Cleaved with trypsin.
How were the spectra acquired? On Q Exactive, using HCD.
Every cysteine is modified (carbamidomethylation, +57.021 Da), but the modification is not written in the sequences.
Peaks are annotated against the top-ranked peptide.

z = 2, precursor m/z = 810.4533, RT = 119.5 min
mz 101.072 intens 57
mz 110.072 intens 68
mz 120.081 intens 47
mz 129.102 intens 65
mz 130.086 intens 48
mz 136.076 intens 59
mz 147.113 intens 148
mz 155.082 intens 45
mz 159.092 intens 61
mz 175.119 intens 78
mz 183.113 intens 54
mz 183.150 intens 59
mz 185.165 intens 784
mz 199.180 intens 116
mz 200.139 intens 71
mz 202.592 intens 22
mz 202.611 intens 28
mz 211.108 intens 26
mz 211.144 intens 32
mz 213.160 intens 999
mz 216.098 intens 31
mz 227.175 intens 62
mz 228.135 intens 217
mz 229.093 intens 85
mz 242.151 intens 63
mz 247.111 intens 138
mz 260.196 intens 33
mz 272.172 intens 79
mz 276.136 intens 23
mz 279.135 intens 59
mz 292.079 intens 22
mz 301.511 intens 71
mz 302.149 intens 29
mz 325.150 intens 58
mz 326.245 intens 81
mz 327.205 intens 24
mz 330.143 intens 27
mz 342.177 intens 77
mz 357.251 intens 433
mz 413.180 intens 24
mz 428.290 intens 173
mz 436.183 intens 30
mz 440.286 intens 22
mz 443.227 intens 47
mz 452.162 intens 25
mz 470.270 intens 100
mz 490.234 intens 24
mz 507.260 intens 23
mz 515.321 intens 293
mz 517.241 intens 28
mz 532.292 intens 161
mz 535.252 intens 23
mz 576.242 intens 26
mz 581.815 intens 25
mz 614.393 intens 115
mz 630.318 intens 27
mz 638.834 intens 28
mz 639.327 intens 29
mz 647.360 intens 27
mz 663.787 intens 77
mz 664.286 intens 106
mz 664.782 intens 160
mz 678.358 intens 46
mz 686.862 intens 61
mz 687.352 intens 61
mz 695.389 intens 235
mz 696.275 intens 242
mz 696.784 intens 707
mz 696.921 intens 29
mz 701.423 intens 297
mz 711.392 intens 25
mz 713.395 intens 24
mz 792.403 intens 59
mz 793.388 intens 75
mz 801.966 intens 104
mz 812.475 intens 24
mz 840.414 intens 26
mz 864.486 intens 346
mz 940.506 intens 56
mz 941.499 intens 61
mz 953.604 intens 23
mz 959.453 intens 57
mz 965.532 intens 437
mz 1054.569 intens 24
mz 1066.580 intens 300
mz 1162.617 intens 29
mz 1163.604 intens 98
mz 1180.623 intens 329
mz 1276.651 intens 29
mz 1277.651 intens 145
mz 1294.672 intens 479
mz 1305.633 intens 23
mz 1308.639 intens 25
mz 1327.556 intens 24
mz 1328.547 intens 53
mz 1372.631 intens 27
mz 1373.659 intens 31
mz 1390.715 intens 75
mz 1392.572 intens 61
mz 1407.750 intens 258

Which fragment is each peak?
- 129.102: y1-H2O
- 130.086: y1-NH3
- 136.076: Y immonium
- 147.113: y1
- 183.150: int(PI-CO)
- 185.165: a2
- 200.139: int(IN-CO)
- 211.144: int(PI)
- 213.160: b2
- 216.098: int(NT)
- 228.135: int(IN)
- 229.093: int(NN)
- 260.196: y2
- 326.245: b3
- 327.205: int(VIN)
- 330.143: int(NNT)
- 342.177: int(INN)
- 357.251: y3
- 428.290: y4
- 440.286: b4
- 443.227: int(INNT)
- 515.321: y5
- 581.815: y11-H2O++
- 614.393: y6
- 638.834: y12-H2O++
- 639.327: y12-NH3++
- 701.423: y7
- 864.486: y8
- 965.532: y9
- 1066.580: y10
- 1162.617: y11-H2O
- 1163.604: y11-NH3
- 1180.623: y11
- 1276.651: y12-H2O
- 1277.651: y12-NH3
- 1294.672: y12
- 1390.715: y13-NH3
- 1407.750: y13

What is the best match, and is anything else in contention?
LVINNTTYSVSAPIK - very high

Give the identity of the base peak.
Ion: b2. m/z: 213.160. Corresponds to the first 2 residues (LV), charge 1+.

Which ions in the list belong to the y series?
y1, y2, y3, y4, y5, y6, y7, y8, y9, y10, y11, y12 and y13.